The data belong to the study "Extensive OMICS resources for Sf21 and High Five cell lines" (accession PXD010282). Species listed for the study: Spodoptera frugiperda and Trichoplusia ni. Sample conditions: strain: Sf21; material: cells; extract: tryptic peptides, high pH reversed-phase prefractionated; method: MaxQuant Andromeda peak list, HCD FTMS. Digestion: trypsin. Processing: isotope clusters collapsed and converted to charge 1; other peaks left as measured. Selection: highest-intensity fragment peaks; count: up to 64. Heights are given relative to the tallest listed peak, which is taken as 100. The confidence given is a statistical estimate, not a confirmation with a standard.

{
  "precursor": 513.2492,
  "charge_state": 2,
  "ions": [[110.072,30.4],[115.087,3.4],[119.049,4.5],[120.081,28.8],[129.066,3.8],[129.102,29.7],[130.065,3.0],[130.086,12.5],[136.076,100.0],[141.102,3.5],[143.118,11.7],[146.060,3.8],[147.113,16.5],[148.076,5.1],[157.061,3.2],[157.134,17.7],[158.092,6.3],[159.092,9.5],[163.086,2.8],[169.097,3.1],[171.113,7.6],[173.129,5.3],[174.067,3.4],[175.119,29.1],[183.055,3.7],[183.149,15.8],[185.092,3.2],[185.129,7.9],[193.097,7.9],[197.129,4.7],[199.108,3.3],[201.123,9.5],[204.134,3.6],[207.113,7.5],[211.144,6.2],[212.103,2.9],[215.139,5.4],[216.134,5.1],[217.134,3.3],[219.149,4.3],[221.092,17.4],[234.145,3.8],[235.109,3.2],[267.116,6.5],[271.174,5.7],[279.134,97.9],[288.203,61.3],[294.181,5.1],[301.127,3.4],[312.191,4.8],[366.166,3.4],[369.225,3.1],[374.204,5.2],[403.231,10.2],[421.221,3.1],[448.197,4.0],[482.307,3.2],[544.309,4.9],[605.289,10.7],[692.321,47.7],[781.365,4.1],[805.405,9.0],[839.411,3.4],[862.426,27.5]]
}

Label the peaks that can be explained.
y1 +R (175.119); y2 +L (288.203); y3 +D (403.231); y5 +SD (605.289); y6 +S (692.321); y7 +I (805.405); y8 +G (862.426); b2 +YG (221.092); y1-NH3 (158.092); y2-NH3 (271.174); a2 (193.097); internal-GI-CO (143.118); internal-GI (171.113); internal-IS-CO (173.129); internal-IS (201.123); imm. Y (136.076)

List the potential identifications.
YGISSDDLR
ID confidence: 99%

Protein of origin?
Splicing factor 3B subunit 6 (LOC118279590, A0A2H1W630, Spodoptera frugiperda), residues 117 to 125.

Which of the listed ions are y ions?
y1, y2, y3, y5, y6, y7 and y8.